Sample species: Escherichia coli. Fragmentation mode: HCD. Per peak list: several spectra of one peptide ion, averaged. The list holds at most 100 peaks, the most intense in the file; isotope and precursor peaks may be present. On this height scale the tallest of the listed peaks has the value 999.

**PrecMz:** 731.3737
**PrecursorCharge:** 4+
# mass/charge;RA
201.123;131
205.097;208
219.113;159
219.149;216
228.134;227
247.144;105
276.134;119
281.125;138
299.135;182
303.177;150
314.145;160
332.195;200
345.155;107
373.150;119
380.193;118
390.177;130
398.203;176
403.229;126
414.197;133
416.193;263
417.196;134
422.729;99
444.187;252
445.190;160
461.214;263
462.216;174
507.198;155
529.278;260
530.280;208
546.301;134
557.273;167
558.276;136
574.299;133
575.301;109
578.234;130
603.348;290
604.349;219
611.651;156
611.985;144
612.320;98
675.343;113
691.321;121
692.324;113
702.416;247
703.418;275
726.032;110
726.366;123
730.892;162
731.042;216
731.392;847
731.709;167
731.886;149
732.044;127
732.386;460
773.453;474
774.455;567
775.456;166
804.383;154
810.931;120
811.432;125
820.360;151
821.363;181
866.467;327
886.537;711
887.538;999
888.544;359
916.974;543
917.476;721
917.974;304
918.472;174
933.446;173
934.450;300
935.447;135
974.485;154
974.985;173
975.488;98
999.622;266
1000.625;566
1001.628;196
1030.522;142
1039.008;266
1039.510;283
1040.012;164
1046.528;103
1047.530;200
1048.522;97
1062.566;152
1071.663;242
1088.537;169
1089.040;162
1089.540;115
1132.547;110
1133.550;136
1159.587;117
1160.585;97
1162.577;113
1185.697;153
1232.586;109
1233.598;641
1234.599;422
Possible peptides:
1. GGTTVIAFVEDPDGYKIELIEEKDAGR	99%
Modifications: none
Formula: C129H204N32O45
Calculated mass: 2921.4658 Da
Protein: Lactoylglutathione lyase (gloA, P0AC81)
Protein's organism: Escherichia coli
Annotation: {"917.476": "y8", "916.974": "y16^2", "1039.510": "y18^2+i", "1039.008": "y18^2", "332.195": "int IAF", "299.135": "b4-18", "398.203": "b5-18", "918.472": "y8+i", "974.985": "y17^2+i", "1088.537": "y19^2", "1040.012": "y18^2+2i", "1089.040": "y19^2+i", "611.651": "y16^3", "804.383": "y7", "974.485": "y17^2", "303.177": "y3", "611.985": "y16^3+i", "546.301": "y5", "811.432": "y14^2+i", "726.366": "y19^3+i", "810.931": "y14^2", "1159.587": "y10", "1089.540": "y19^2+2i", "675.343": "y6", "726.032": "y19^3", "612.320": "y16^3+2i", "975.488": "y17^2+2i", "1160.585": "y10+i"}